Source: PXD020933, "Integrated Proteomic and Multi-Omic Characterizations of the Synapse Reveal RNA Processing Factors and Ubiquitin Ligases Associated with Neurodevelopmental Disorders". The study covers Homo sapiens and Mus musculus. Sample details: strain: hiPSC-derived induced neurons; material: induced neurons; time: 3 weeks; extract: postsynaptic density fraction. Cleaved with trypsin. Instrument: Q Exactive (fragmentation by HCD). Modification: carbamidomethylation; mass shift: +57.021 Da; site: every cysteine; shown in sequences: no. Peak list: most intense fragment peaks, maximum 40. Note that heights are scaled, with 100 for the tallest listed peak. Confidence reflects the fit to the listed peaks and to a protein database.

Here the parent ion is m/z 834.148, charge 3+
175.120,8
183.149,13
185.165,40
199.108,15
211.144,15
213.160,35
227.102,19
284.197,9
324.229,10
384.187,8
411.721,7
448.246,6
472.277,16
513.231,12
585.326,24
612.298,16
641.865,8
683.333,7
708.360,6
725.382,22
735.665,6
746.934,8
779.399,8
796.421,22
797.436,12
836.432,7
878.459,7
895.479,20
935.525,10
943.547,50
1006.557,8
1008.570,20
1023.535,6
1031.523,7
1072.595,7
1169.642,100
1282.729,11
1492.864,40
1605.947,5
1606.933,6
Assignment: VIAPTNAEVLPILPEPESLELKK
Conf.: 90%
PTMs: none | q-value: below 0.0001
Peak assignments:
| m/z | ion |
|---|---|
| 183.15 | LP-CO internal |
| 185.17 | a2 |
| 199.11 | PT internal |
| 211.14 | LP internal |
| 213.16 | b2 |
| 227.10 | PE internal |
| 284.20 | b3 |
| 324.23 | LPI internal |
| 384.19 | APTN internal |
| 472.28 | y8^2+ |
| 513.23 | PTNAE internal |
| 585.33 | y10^2+ |
| 612.30 | PTNAEV internal |
| 641.87 | y11^2+ |
| 746.93 | y13^2+ |
| 779.40 | b8-NH3 |
| 796.42 | b8 |
| 878.46 | b9-NH3 |
| 943.55 | y8 |
| 1008.57 | b10 |
| 1072.60 | y9 |
| 1169.64 | y10 |
| 1282.73 | y11 |
| 1492.86 | y13 |
| 1605.95 | y14 |